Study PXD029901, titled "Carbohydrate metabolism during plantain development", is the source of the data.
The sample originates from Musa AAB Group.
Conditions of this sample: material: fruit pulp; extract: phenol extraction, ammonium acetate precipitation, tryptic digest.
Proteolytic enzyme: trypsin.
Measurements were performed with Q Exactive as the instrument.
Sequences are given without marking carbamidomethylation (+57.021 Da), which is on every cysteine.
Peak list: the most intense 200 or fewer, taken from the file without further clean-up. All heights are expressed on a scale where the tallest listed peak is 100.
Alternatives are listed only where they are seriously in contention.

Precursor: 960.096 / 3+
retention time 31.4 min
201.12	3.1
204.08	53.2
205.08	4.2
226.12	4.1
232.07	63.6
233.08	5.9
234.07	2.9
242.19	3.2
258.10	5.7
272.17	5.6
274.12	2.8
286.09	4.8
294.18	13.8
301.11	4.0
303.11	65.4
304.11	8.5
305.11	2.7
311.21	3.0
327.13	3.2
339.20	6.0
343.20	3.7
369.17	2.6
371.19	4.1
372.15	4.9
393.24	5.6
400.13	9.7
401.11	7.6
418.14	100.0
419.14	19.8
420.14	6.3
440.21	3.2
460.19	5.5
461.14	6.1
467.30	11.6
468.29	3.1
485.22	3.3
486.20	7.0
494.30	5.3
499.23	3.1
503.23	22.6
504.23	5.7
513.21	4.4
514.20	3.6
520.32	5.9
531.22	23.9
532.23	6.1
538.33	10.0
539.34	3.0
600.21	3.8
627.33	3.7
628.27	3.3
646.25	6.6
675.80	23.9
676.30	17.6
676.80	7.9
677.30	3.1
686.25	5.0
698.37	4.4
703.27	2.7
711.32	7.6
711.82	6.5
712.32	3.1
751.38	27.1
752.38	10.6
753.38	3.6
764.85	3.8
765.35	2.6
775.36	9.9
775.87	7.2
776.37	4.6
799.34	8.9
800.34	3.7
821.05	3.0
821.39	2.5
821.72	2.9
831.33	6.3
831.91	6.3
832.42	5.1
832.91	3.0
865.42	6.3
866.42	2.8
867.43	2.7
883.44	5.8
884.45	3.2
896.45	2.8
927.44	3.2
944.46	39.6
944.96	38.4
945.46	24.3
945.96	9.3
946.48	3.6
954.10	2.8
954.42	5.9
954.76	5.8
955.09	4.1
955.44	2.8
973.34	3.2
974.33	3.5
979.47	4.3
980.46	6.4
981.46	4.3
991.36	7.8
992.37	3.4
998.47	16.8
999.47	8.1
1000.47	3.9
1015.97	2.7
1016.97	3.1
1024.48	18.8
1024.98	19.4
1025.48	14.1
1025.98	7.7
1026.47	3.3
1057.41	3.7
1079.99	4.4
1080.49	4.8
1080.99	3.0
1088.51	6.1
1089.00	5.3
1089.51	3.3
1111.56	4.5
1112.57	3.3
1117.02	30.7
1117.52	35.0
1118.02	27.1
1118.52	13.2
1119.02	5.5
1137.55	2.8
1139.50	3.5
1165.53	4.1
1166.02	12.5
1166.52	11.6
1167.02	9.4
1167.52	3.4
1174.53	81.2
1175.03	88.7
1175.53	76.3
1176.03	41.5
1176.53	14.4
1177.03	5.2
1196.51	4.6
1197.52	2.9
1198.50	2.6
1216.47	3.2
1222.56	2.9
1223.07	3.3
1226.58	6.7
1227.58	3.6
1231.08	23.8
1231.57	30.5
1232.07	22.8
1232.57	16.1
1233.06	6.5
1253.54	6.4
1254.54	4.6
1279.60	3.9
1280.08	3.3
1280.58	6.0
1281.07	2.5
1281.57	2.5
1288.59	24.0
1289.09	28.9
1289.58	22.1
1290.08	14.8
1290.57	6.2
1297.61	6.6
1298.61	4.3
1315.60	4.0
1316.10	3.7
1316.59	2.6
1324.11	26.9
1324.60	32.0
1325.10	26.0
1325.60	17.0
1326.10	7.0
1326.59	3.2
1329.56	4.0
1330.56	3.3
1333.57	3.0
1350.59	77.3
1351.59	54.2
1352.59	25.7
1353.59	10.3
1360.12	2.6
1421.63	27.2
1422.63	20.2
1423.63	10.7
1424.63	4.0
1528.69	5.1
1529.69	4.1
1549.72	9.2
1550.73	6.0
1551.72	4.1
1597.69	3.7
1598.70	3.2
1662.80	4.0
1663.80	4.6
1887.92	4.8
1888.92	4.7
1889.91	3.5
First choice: CAADIN[Deamidated]GQCPGALKAPGGCNNPCTVFK - 0.99
PTMs: deamidation on N6
Molecular formula: C118H188N36O40S4
Calculated mass: 2877.2666 Da
Share of listed intensity explained: 86%
Bond coverage: 20 of 26
From protein: (wild Malaysian banana) hypothetical protein (GSMUA_179380.1, A0A804JN51)
Stretches of unproven order: C1-A2, P10-A12, P22-C23, T24-V25, F26-K27
Peak identities:
int TV: 201.12
a2: 204.08
a2 13C: 205.08
int PGA: 226.12
b2: 232.07
b2 13C: 233.08
int LK: 242.19
y2: 294.18
int N[Deamidated]GQ: 301.11
b3: 303.11
b3 13C: 304.11
int PGAL: 339.20
int AADI: 371.19
b4-H2O: 400.13
b4: 418.14
b4 13C: 419.14
int N[Deamidated]GQC: 461.14
int PGALK: 467.30
y4: 494.30
a5: 503.23
a5 13C: 504.23
b5-H2O: 513.21
b5: 531.22
b5 13C: 532.23
int PGALKA: 538.33
int PGALKA 13C: 539.34
b6: 646.25
y12²⁺: 675.80
y12²⁺ 13C: 676.30
y12²⁺ 13C2: 676.80
y12²⁺ 13C3: 677.30
b7: 703.27
y13²⁺: 711.32
y13²⁺ 13C: 711.82
y13²⁺ 13C2: 712.32
y6: 751.38
y6 13C: 752.38
y6 13C2: 753.38
b15²⁺: 764.85
b15²⁺ 13C: 765.35
y14²⁺: 775.36
y14²⁺ 13C: 775.87
y14²⁺ 13C2: 776.37
b8: 831.33
y15²⁺: 831.91
y7: 865.42
y7 13C: 866.42
y7 13C2: 867.43
y18²⁺: 944.46
y18²⁺ 13C: 944.96
y18²⁺ 13C2: 945.46
y18²⁺ 13C3: 945.96
precursor-H2O³⁺: 954.10
precursor-NH3³⁺: 954.42
precursor-NH3³⁺ 13C: 954.76
precursor-NH3³⁺ 13C2: 955.09
b9-NH3: 974.33
y8: 979.47
b9: 991.36
b9 13C: 992.37
y19-NH3²⁺: 1015.97
y19²⁺: 1024.48
y19²⁺ 13C: 1024.98
y19²⁺ 13C2: 1025.48
y19²⁺ 13C3: 1025.98
y20-NH3²⁺: 1079.99
y20-NH3²⁺ 13C: 1080.49
y20-NH3²⁺ 13C2: 1080.99
y20²⁺: 1088.51
y20²⁺ 13C: 1089.00
y20²⁺ 13C2: 1089.51
y21²⁺: 1117.02
y21²⁺ 13C: 1117.52
y21²⁺ 13C2: 1118.02
y21²⁺ 13C3: 1118.52
y9: 1139.50
y22-H2O²⁺: 1165.53
y22-NH3²⁺: 1166.02
y22-NH3²⁺ 13C: 1166.52
y22-NH3²⁺ 13C2: 1167.02
y22-NH3²⁺ 13C3: 1167.52
y22²⁺: 1174.53
y22²⁺ 13C: 1175.03
y22²⁺ 13C2: 1175.53
y22²⁺ 13C3: 1176.03
y10: 1196.51
y10 13C: 1197.52
b12: 1216.47
y23-NH3²⁺: 1222.56
y23-NH3²⁺ 13C: 1223.07
y23²⁺: 1231.08
y23²⁺ 13C: 1231.57
y23²⁺ 13C2: 1232.07
y23²⁺ 13C3: 1232.57
y11: 1253.54
y11 13C: 1254.54
y24-NH3²⁺: 1280.08
y24-NH3²⁺ 13C: 1280.58
y24²⁺: 1288.59
y24²⁺ 13C: 1289.09
y24²⁺ 13C2: 1289.58
y24²⁺ 13C3: 1290.08
y25-NH3²⁺: 1315.60
y25-NH3²⁺ 13C: 1316.10
y25-NH3²⁺ 13C2: 1316.59
y25²⁺: 1324.11
y25²⁺ 13C: 1324.60
y25²⁺ 13C2: 1325.10
y25²⁺ 13C3: 1325.60
b13: 1329.56
b13 13C: 1330.56
y12-NH3: 1333.57
y12: 1350.59
y12 13C: 1351.59
y12 13C2: 1352.59
y12 13C3: 1353.59
y13: 1421.63
y13 13C: 1422.63
y13 13C2: 1423.63
y13 13C3: 1424.63
b15: 1528.69
b15 13C: 1529.69
y14: 1549.72
y14 13C: 1550.73
y15: 1662.80
y15 13C: 1663.80
y18: 1887.92
y18 13C: 1888.92
y18 13C2: 1889.91